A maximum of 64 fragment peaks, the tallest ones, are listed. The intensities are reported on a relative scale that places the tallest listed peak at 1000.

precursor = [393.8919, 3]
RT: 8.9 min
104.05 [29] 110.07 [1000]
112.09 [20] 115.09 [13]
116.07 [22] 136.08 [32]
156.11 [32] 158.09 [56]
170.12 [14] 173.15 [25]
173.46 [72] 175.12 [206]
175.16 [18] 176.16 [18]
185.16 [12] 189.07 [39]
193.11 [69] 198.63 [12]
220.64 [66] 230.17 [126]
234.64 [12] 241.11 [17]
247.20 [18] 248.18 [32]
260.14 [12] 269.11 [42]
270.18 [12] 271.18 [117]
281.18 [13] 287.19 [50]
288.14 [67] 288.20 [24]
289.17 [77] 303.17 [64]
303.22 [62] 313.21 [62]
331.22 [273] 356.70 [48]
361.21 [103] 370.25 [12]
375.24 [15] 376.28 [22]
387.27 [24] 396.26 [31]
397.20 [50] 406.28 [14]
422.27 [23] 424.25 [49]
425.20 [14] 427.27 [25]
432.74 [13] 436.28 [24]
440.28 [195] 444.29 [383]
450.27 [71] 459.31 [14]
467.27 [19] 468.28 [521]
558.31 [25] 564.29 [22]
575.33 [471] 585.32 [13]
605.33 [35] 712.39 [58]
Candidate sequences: {"(tmt)-THHMGVIR": "99%"}
Formula: C48[13C]4H87N16[15N]O12S; Mass error: -0.6 ppm; Matched intensity: 80%; Protein's organism: Homo sapiens; Measured neutral mass: 1178.654 Da; Order not fixed by the main ion series: none
Fragment annotation: {"175.12": "y(1)", "288.20": "y(2)", "387.27": "y(3)", "444.29": "y(4)", "575.33": "y(5)", "712.39": "y(6)", "356.70": "y(6)++", "331.22": "b(1)", "468.28": "b(2)", "234.64": "b(2)++", "605.33": "b(3)", "303.17": "b(3)++", "397.20": "b(5)++", "158.09": "y(1)-NH3", "271.18": "y(2)-NH3", "370.25": "y(3)-NH3", "427.27": "y(4)-NH3", "558.31": "y(5)-NH3", "450.27": "b(2)-H2O", "303.22": "a(1)", "440.28": "a(2)", "189.07": "internal-MG", "241.11": "internal-HM-CO", "269.11": "internal-HM", "270.18": "internal-GVI", "288.14": "internal-MGV", "425.20": "internal-HMGV", "104.05": "imm M", "110.07": "imm H", "112.09": "imm R-NH3", "230.17": "tag ion"}

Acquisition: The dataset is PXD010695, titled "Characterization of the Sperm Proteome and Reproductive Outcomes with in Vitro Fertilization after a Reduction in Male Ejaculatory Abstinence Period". The sample was prepared from Homo sapiens. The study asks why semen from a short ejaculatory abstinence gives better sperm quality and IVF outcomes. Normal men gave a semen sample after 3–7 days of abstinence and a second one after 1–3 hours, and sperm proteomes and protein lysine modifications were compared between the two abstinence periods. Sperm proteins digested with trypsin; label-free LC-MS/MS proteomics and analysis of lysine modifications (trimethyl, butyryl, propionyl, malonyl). The sample was digested using trypsin. Fragmentation by HCD; spectra measured on Orbitrap Fusion.